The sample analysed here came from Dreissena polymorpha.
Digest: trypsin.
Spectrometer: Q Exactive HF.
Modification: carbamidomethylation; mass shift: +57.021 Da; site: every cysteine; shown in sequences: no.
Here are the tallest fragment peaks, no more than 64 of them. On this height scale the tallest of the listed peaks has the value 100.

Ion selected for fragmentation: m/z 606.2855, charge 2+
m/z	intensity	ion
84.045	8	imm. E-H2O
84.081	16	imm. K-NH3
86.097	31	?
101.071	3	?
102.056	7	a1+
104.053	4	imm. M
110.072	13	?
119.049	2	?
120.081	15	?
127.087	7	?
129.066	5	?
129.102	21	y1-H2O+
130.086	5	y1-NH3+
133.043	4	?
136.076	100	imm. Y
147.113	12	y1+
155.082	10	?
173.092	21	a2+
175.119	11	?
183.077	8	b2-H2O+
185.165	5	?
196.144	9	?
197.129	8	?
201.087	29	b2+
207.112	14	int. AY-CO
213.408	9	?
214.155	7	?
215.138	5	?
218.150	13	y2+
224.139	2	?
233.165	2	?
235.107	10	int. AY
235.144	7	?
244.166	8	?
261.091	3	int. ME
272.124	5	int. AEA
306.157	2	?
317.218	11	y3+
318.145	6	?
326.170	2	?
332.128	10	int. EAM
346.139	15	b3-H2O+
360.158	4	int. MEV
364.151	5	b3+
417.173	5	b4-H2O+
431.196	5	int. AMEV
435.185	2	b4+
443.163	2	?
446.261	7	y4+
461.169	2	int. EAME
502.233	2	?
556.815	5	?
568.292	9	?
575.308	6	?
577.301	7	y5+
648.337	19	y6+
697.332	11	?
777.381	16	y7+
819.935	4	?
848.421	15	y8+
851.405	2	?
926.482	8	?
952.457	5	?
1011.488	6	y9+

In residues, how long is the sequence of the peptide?
A total of 11 residues.

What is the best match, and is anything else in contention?
EAYAEAMEVAK [very high]

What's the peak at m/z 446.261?
The peak at m/z 446.261 comes from y4+, that is, the last 4 residues (EVAK), charge 1+.

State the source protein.
14-3-3 domain-containing protein (DPMN_187485, A0A9D4I938), residues 157 to 167.

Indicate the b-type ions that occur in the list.
b2, b3 and b4.

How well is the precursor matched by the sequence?
A theoretical m/z of 606.2843 puts the error at +2.0 ppm.